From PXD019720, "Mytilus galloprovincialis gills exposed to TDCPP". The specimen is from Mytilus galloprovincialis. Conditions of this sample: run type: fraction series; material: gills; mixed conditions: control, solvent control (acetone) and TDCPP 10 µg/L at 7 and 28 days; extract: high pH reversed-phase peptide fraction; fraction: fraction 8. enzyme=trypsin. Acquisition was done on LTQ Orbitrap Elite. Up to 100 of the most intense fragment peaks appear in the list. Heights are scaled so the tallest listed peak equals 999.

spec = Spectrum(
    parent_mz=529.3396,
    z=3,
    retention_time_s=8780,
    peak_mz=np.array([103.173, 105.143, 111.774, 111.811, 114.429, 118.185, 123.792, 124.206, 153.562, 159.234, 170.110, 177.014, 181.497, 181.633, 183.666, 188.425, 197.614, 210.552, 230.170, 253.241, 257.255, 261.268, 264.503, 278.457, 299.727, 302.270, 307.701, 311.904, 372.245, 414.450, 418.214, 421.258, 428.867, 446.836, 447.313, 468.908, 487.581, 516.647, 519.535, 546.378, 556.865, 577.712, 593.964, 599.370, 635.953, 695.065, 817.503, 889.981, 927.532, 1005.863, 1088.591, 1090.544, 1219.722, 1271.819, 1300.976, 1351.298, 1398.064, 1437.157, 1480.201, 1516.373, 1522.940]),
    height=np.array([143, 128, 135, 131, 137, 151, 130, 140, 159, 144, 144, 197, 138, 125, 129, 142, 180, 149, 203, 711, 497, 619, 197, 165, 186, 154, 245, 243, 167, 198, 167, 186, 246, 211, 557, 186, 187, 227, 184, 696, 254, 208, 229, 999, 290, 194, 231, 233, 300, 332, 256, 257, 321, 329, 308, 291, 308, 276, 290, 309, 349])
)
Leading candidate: (+229.16)-AALNISQIVAK(+229.16), firm
Monoisotopic mass: 1584.9969 Da; Intensity explained: 19%; Cleavages seen: 5 of 10; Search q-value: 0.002; Order not fixed by the main ion series: A1-A2, L3-N4, I5-Q7, A10-K11
Assignments: intact tag 230.17, b2+ 372.25, y2+ 447.31, y3+ 546.38, b4+ 599.37, b7+ 927.53